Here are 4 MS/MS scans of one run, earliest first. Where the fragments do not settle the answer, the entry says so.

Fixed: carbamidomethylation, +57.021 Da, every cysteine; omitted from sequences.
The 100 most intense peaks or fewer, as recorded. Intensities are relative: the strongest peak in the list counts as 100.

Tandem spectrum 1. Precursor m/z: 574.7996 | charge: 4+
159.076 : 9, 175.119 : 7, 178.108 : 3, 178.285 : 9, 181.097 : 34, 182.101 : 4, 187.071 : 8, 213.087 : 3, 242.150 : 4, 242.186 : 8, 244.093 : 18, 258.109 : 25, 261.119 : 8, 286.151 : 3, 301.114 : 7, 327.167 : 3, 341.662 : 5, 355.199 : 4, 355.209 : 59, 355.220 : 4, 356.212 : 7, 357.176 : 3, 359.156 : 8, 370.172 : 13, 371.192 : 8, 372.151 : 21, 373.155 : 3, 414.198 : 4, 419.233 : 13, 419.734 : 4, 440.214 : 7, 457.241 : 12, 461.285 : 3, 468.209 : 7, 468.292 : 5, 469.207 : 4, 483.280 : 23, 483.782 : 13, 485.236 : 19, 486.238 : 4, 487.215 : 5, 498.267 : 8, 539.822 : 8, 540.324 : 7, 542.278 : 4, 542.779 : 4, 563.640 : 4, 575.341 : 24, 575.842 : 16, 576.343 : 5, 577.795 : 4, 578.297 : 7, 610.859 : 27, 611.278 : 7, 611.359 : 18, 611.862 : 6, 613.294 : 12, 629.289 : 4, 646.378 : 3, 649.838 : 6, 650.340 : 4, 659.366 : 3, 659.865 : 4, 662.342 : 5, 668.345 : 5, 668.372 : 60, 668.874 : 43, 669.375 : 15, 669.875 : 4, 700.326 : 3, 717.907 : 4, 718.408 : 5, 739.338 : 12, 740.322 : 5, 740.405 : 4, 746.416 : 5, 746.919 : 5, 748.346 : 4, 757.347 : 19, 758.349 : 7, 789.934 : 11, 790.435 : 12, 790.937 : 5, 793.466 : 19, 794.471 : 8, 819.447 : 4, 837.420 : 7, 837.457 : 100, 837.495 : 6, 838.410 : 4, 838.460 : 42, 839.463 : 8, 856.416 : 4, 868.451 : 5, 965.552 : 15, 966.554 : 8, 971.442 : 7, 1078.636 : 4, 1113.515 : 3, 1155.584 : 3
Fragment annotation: none made
Peptide call: not identified
Measured neutral mass: 2295.169 Da

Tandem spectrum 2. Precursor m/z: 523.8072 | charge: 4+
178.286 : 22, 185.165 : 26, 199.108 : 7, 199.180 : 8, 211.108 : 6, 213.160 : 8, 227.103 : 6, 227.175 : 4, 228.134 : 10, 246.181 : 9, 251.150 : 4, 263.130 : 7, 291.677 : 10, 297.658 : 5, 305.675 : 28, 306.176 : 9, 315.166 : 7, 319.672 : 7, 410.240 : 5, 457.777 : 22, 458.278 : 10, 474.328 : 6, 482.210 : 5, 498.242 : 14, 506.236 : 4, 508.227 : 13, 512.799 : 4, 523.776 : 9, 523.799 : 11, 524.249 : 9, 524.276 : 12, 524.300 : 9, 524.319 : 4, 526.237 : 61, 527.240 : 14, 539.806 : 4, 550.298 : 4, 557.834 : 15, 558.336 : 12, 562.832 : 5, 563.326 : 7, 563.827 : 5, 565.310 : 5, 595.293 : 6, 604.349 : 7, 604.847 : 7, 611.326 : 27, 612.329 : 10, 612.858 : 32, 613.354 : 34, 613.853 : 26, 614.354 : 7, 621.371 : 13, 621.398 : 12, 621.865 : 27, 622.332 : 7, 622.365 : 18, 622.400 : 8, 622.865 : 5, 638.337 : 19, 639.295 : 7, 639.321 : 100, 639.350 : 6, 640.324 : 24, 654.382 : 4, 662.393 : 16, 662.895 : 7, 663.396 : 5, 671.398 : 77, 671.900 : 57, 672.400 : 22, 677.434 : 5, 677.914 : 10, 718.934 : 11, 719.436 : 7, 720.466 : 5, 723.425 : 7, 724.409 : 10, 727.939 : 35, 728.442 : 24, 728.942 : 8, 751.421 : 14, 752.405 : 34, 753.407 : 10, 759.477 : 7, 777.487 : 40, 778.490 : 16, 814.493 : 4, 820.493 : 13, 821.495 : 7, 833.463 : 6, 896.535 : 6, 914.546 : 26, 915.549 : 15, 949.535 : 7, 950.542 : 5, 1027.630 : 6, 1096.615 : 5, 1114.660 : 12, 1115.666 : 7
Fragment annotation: none made
Peptide call: not identified
Measured neutral mass: 2091.200 Da

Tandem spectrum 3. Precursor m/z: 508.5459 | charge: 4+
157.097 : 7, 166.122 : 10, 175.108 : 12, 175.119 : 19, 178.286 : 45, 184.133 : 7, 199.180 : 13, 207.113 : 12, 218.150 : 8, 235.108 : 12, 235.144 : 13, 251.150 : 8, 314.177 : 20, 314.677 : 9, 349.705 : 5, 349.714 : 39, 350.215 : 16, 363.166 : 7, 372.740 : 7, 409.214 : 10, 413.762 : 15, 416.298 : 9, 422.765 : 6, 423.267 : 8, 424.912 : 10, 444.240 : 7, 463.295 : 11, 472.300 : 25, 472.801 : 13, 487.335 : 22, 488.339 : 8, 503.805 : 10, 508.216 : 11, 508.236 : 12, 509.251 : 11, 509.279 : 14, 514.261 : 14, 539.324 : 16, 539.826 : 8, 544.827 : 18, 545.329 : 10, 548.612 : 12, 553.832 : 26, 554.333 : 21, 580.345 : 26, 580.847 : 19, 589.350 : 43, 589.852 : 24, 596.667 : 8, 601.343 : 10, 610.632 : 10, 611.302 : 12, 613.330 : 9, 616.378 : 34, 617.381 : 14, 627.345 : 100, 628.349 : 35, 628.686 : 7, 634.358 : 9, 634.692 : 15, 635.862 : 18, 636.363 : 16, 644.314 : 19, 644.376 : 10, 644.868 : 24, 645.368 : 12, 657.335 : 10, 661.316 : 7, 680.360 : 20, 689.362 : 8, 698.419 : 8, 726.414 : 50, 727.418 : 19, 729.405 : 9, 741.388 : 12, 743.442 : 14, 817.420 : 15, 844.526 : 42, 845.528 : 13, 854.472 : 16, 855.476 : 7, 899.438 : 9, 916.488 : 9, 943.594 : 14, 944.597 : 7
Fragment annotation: none made
Peptide call: none found
Measured neutral mass: 2030.154 Da

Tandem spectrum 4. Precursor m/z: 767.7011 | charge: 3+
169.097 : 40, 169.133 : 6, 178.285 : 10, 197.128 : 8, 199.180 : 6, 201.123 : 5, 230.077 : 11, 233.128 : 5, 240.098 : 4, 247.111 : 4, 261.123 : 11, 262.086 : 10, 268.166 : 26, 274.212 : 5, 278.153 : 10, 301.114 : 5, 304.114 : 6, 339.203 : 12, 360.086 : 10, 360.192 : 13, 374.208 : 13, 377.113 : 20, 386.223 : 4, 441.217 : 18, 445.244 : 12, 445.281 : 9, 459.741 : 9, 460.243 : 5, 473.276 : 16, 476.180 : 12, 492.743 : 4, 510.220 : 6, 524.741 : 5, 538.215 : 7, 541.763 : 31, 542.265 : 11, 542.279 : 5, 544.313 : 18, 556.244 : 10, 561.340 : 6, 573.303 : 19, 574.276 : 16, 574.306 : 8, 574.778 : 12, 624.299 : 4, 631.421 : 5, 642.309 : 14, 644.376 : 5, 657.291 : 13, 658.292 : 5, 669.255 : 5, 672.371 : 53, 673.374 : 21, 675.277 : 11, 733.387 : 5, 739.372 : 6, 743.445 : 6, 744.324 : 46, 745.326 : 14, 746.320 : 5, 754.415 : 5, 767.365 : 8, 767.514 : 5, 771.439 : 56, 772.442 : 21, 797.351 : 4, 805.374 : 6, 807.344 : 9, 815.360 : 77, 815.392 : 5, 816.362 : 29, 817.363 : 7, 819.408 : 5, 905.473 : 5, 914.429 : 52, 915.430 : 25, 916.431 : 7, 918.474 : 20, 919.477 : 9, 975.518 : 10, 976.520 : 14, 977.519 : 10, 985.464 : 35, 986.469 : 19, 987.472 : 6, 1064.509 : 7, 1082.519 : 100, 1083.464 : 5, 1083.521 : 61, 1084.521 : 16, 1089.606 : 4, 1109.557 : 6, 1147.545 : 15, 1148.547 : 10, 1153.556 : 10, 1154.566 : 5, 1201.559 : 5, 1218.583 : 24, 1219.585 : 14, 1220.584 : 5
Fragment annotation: none made
Peptide call: unidentified
Measured neutral mass: 2300.081 Da

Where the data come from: The sample material stems from Escherichia coli. Sample conditions: run type: fraction series; strain: K12; material: affinity pull-down eluate from cell lysate; genotype: SPA-tagged nusG; treatment: anti-FLAG pull-down, bait NusG; extract: sulfo-SDA crosslinked tryptic peptides, peptide size exclusion fraction; fraction: SEC fraction 08. Digestion of the proteins employed trypsin. Measured on Orbitrap Fusion Lumos.